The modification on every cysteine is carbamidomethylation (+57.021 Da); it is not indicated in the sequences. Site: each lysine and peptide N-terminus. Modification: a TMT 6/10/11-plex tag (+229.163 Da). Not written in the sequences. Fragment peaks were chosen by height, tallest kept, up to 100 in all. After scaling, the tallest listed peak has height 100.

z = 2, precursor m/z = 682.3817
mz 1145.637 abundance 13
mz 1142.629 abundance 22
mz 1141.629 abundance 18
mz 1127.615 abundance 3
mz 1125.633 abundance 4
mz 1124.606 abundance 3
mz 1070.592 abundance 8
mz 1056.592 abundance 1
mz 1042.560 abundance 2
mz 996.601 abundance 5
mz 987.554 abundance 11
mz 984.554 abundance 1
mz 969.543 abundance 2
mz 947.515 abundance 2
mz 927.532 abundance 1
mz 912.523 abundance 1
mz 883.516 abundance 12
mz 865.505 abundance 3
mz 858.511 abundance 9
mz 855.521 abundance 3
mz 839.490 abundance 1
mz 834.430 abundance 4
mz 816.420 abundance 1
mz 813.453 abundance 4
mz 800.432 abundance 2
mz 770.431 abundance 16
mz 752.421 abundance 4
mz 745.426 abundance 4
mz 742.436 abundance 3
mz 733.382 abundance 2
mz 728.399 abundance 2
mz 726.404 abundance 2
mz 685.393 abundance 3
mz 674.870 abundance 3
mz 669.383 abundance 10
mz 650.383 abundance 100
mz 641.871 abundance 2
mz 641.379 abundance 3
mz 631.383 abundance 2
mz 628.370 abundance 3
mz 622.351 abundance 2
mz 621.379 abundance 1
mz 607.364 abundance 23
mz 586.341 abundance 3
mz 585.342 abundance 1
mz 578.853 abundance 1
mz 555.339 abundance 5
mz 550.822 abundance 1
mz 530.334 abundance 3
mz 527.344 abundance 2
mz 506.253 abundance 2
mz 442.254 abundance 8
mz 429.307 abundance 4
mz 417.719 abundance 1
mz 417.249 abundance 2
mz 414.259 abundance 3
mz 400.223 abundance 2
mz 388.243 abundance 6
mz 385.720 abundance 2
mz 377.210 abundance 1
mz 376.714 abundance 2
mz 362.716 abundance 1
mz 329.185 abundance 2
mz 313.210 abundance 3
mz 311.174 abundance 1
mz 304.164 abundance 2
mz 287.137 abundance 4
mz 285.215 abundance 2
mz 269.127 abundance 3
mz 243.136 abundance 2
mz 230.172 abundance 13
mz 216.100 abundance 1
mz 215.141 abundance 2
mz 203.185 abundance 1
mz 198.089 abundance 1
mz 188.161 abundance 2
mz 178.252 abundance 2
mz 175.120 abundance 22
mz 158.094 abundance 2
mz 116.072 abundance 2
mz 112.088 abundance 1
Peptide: M(+15.99)EINTLIER (0.99)
Molecular formula: C55[13C]4H103N14[15N]O19S; Calculated mass: 1362.7380 Da; Error: +8.0 ppm; Explained intensity: 57%; Neutral mass: 1362.749 Da; Order not fixed by the main ion series: none
Assignments:
ion	m/z
y1	175.120
y2	304.164
y3	417.249
y4	530.334
y5	631.383
y6	745.426
y7	858.511
y8	987.554
b1	377.210
b2	506.253
b4	733.382
b5	834.430
b6	947.515
y1-17	158.094
y2-17	287.137
y3-17	400.223
y6-17	728.399
y8-18	969.543
b2-64	442.254
b3-64	555.339
b4-64	669.383
b5-64	770.431
b5-18	816.420
b6-64	883.516
b7-64	996.601
p-64(2+)	650.383
R-17 immonium	112.088
cleaved tag	230.172

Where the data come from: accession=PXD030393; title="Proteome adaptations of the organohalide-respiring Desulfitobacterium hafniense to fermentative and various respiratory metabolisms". Sample: Desulfitobacterium hafniense DCB-2. Conditions of this sample: strain: DCB-2; material: cells; extract: OFF-Gel peptide fraction; fraction: 02. The proteins had been digested by trypsin. MS instrument: Orbitrap Fusion Lumos | fragmentation: HCD.